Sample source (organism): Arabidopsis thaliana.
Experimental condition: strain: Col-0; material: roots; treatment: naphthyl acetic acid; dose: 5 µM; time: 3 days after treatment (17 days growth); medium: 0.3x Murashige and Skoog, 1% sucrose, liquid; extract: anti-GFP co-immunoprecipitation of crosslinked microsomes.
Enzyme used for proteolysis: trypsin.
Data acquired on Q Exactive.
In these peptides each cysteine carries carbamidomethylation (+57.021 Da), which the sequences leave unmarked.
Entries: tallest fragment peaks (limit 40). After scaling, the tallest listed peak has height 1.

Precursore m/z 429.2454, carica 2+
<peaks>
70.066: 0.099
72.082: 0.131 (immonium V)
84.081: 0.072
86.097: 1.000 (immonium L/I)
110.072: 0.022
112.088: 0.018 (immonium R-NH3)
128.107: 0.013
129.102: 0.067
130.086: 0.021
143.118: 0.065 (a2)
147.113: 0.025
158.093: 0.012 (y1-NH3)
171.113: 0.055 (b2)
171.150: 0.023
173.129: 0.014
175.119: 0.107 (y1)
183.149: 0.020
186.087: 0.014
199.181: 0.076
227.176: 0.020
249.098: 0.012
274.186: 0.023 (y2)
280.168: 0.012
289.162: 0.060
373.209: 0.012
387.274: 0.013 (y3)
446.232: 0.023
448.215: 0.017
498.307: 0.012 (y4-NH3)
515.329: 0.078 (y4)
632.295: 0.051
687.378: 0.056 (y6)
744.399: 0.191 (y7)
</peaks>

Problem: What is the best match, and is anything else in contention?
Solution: LGGDQLVR
Reliability: 99%

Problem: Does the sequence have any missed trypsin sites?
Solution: Count: 0.

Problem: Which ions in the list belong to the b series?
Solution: b2.